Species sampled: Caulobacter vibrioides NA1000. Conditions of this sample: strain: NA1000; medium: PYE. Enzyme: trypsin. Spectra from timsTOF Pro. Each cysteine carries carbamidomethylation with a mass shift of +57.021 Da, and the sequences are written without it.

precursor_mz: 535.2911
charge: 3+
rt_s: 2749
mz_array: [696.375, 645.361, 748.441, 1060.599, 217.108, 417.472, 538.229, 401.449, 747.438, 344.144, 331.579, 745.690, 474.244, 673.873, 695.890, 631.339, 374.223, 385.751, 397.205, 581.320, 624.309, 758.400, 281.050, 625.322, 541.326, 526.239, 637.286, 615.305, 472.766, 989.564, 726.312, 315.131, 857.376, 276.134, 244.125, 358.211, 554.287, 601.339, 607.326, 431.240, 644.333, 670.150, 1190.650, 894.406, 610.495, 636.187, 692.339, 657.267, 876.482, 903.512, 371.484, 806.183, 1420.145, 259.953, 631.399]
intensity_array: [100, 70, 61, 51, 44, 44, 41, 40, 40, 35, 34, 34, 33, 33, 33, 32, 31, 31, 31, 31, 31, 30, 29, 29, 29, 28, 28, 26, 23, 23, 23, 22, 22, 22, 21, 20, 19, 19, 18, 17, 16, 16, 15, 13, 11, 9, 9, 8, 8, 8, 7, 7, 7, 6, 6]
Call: DVTVEALEPLFDKK, probability 90%
Formula: C73H118N16O24; Theoretical neutral mass: 1602.8505 Da; Mass error: +0.6 ppm; Backbone bonds with an ion: 4 of 13; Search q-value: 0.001; Protein match: Molybdenum cofactor biosynthesis protein B (moaB, A0A0H3C3L0); Protein positions: 94-107; Order not shown by the fragments: D1-E5, P9-K14
Peak identities: 747.438 -> y6, 374.223 -> y6++, 876.482 -> y7 +E, 989.564 -> y8 +L, 1060.599 -> y9 +A, 397.205 -> b4-H2O